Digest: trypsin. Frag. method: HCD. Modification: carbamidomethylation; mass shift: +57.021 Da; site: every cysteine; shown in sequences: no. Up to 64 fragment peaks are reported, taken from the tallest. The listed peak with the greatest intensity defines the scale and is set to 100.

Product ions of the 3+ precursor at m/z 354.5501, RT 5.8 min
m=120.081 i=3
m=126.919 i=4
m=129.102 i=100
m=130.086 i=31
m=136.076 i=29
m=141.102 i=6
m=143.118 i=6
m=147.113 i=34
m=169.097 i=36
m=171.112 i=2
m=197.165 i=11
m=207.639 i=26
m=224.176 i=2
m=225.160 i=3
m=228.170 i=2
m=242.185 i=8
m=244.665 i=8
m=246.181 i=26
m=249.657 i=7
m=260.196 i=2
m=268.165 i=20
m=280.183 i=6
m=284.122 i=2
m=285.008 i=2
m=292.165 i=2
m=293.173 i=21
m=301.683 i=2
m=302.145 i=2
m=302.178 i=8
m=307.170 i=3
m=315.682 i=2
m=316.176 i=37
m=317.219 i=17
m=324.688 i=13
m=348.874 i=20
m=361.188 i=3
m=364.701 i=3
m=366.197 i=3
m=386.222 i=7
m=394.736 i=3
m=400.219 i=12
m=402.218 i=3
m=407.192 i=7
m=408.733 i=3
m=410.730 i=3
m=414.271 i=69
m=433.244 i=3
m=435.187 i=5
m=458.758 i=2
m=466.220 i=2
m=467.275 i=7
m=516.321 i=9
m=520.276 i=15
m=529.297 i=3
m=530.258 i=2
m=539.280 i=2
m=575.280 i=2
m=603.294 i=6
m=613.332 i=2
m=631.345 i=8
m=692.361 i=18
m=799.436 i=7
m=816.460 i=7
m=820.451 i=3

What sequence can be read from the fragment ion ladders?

The 3+ precursor at m/z 354.5501 corresponds to a neutral mass of 1060.628 Da.

The y series goes from the C-terminus, and its starting value is water plus a proton (19.018):
y1 147.113: +128.095 = K
y2 246.181: +99.068 = V
y3 317.219: +71.038 = A
y4 414.271: +97.052 = P
y5 529.297: +115.026 = D
y6 692.361: +163.064 = Y
y7 820.451: +128.090 = K
From the final y ion to the whole peptide (MH+): 241.18 = a gap (could be K + L/I, in either order)

b series, N-terminal residue first, counted from a proton (1.007):
b2 242.185: +241.178 = a gap (could be K + L/I, in either order)
b? 816.460: +574.275 = an unresolved gap
The last b ion falls 227.17 short of MH+ minus water, which corresponds to a gap (could be K + V, in either order)

These steps get as far as {241.178}KYDPAVK, leaving the gaps open.

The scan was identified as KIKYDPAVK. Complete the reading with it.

The gap of 241.178 is KI, calculated 241.179.
The whole peptide comes to 1060.628 Da, against 1060.628 measured.

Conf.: 0.99
Fragment assignments: 129.102 y1-H2O, 130.086 y1-NH3, 136.076 immonium Y, 141.102 int(PA-CO), 143.118 int(AV-CO), 147.113 y1, 169.097 int(PA), 171.112 int(AV), 207.639 y4^2, 224.176 b2-H2O, 225.160 b2-NH3, 228.170 y2-H2O, 242.185 b2, 246.181 y2, 268.165 int(PAV), 284.122 int(DPA), 292.165 int(KY), 315.682 b5-H2O^2, 316.176 b5-NH3^2, 317.219 y3, 324.688 b5^2, 348.874 parent-NH3^3, 364.701 b6-NH3^2, 400.219 b7-NH3^2, 402.218 y7-NH3^2, 407.192 int(KYD), 408.733 b7^2, 410.730 y7^2, 414.271 y4, 458.758 y8-NH3^2, 467.275 y8^2, 516.321 b4-NH3, 520.276 int(IKYD), 529.297 y5, 631.345 b5-NH3, 692.361 y6, 799.436 b7-NH3, 816.460 b7, 820.451 y7